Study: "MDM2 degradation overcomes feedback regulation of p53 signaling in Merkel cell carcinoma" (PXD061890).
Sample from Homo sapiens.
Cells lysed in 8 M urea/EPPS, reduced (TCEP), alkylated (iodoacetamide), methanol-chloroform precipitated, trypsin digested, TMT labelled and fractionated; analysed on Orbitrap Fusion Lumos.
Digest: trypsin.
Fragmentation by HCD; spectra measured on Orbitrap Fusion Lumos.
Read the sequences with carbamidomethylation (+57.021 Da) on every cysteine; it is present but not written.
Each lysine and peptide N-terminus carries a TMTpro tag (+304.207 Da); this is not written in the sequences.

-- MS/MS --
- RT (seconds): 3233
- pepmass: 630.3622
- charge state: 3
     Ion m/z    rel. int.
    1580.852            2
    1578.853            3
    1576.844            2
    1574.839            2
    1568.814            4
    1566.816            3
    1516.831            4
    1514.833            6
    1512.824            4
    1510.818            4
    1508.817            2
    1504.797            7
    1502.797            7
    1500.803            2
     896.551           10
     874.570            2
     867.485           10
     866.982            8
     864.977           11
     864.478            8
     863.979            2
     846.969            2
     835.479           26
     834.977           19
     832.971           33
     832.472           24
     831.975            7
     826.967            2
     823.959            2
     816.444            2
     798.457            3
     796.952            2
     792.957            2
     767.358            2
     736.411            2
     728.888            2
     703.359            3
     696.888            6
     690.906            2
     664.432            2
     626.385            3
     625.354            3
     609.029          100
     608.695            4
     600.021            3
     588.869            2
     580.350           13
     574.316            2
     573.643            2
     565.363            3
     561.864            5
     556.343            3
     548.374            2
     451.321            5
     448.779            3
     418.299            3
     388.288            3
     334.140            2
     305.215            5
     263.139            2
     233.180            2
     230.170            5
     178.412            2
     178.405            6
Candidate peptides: unidentified